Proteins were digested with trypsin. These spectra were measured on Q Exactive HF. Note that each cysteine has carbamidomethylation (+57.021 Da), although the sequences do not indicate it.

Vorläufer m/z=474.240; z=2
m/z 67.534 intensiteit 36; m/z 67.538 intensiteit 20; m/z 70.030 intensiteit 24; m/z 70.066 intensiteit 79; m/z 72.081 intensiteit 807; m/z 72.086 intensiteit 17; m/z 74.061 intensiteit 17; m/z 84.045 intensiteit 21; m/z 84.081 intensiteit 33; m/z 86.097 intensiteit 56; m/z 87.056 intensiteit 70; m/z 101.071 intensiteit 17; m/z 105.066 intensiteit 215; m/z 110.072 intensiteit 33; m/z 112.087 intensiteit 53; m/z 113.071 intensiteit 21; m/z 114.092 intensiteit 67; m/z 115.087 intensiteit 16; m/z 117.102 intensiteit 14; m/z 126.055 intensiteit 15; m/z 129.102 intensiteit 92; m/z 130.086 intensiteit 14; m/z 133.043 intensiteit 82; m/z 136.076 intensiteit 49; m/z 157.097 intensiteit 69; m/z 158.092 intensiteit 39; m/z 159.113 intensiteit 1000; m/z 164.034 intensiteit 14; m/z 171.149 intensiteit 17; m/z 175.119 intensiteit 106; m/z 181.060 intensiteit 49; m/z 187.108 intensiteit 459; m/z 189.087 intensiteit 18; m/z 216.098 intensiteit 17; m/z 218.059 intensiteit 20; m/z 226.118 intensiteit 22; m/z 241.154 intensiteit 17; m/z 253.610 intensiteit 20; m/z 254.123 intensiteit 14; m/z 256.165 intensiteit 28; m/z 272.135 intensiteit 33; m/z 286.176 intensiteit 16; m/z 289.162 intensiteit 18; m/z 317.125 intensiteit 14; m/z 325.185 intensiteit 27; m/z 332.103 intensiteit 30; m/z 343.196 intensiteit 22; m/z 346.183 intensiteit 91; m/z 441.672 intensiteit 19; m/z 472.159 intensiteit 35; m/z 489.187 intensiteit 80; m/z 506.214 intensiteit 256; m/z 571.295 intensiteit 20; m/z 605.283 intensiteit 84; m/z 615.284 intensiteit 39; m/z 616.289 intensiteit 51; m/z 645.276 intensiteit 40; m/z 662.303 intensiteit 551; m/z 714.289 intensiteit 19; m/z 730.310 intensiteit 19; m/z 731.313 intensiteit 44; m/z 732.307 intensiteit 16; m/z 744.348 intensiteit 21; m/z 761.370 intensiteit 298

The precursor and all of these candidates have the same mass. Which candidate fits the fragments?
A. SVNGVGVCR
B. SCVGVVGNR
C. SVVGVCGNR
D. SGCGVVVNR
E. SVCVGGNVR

The answer is C. Matched b and y ions per candidate: 3 for A, 3 for B, 11 for C, 2 for D and 3 for E.

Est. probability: 99%
Peaks accounted for: 159.113 a2, 72.081 imm(V), 662.303 y6, 187.108 b2, 761.370 y7, 506.214 y4, 175.119 y1, 129.102 int. VG-CO, 346.183 y3, 605.283 y5, 133.043 imm(C(cam)), 489.187 y4-NH3, 87.056 imm(N), 157.097 int. VG, 112.087 imm(R-NH3), 645.276 y6-NH3, 158.092 y1-NH3, 272.135 y2-NH3, 332.103 int. CGN, 256.165 int. VVG, 325.185 b4-H2O, 343.196 b4, 744.348 y7-NH3, 253.610 y4++, 218.059 int. CG, 289.162 y2, 286.176 b3, 317.125 int. GVC